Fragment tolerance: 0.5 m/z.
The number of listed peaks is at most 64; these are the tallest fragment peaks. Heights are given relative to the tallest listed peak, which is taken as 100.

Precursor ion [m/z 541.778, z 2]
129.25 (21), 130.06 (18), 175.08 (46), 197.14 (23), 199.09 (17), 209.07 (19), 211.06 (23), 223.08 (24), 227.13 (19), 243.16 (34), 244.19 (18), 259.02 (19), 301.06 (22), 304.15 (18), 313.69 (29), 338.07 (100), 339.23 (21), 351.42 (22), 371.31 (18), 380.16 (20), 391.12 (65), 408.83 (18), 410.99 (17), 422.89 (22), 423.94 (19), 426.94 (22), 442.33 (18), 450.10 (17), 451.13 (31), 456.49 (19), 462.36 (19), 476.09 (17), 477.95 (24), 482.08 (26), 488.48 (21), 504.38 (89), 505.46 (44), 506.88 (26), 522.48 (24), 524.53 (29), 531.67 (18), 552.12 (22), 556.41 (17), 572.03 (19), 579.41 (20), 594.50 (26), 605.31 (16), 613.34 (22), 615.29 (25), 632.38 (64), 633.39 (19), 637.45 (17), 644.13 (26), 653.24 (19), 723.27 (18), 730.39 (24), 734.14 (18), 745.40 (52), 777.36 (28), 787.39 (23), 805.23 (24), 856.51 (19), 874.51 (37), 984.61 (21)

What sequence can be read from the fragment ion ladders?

Taking the precursor at m/z 541.778 with its charge of 2+, we get a neutral mass of 1081.541 Da.

The y-ion series, read from the C-terminus, with a start of 19.018 (water plus a proton):
y1 175.08: +156.06 = R
y2 304.15: +129.07 = E
y3 391.12: +86.97 = S
y4 504.38: +113.26 = L/I
y5 632.38: +128.00 = K/Q
y6 745.40: +113.02 = L/I
y7 874.51: +129.11 = E
Last y ion to whole peptide (MH+): 208.04 = tentatively A + H, order unknown

With a proton (1.007) as the starting point, the b ladder from the N-terminus reads:
b2 209.07: +208.06 = tentatively A + H, order unknown
b3 338.07: +129.00 = E
b4 451.13: +113.06 = L/I
b5 579.41: +128.28 = K/Q

So far the sequence reads (208.06 Da)EL(K/Q)LSER, with masses in place of the unread parts. L is written for L/I.

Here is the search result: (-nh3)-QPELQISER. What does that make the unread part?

208.06 Da is (-nh3)-QP, whose residues add up to 208.085.
Total: 1081.540 Da calculated, 1081.541 Da from the precursor.

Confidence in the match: 99%
Assigned peaks: y1 at 175.08, b2 at 209.07, y2 at 304.15, b3 at 338.07, y3 at 391.12, b4 at 451.13, y4 at 504.38, b5 at 579.41, y5-NH3 at 615.29, y5 at 632.38, y5 M+1 at 633.39, y6 at 745.40, y7 at 874.51